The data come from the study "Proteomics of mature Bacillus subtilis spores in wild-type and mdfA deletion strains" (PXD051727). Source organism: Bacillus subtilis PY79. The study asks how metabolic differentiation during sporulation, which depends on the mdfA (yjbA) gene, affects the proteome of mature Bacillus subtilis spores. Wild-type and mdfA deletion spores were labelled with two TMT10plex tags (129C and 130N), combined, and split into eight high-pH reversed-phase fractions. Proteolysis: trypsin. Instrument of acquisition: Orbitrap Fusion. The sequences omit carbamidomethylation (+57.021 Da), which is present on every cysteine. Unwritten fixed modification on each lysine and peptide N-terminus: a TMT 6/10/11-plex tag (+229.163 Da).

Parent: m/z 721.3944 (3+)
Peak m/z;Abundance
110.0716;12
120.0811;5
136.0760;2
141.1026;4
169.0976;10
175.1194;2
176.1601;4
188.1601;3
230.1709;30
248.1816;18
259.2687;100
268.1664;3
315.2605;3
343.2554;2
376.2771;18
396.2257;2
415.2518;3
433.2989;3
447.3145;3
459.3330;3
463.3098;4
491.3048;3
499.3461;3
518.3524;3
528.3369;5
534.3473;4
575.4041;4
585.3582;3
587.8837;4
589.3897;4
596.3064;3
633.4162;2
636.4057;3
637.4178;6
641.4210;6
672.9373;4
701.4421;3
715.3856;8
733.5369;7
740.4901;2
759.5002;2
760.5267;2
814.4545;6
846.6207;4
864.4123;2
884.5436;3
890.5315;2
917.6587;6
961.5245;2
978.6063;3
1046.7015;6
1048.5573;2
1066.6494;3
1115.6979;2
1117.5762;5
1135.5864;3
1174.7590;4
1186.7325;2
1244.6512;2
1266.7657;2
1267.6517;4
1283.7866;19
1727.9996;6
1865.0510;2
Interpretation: IAADDVFSSHMAVAAAK (99%)
Modified residues: only the fixed ones
Elemental formula: C90[13C]8H158N22[15N]2O28S
Calculated mass: 2161.1607 Da
Error: +0.3 ppm
Cleavages seen: 12 of 16
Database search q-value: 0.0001
Source protein: Beta-ketoacyl-[acyl-carrier-protein] synthase III 1 (fabHA, O34746)
Location: 44-60
Order not fixed by the main ion series: A2-D5, A12-V13
Peak labels:
m/z 376.2771: y1
m/z 447.3145: y2
m/z 518.3524: y3
m/z 589.3897: y4
m/z 759.5002: y6
m/z 890.5315: y7
m/z 343.2554: b1
m/z 715.3856: b5
m/z 814.4545: b6
m/z 961.5245: b7
m/z 1048.5573: b8
m/z 1135.5864: b9
m/z 1117.5762: b9-H2O
m/z 315.2605: a1
m/z 110.0716: H immonium
m/z 120.0811: F immonium
m/z 230.1709: intact tag